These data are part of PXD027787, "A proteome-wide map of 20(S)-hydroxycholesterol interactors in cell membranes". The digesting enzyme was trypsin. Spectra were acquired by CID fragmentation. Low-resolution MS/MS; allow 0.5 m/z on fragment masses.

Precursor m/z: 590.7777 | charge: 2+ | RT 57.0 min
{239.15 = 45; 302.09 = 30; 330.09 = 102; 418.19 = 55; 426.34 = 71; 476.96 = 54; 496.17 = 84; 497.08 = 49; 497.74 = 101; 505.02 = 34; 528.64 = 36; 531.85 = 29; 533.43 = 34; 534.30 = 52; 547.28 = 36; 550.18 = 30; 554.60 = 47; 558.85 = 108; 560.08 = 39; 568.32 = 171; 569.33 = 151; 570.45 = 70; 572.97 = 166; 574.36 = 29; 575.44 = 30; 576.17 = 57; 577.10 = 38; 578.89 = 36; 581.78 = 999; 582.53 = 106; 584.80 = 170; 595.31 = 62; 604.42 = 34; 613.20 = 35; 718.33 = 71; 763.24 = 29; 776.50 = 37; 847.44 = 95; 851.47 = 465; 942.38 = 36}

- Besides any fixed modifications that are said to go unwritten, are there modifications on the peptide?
  Yes, the peptide carries acetylation on the N-terminus.

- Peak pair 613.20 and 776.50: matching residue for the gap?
  The interval measures 163.30 and matches tyrosine (Y), residue mass 163.06.

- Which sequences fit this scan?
  1) [Acetyl]-ADTPSVYETR (prob. 99%)

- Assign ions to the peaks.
  302.09 is a3; 330.09 is b3; 426.34 is y7++; 476.96 is y8++; 496.17 is b5-H2O; 534.30 is y9++; 568.32 is y4; 581.78 is precursor-H2O++; 595.31 is b6-H2O; 613.20 is b6; 776.50 is b7; 851.47 is y7

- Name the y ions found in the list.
  y4, y7, y8 and y9.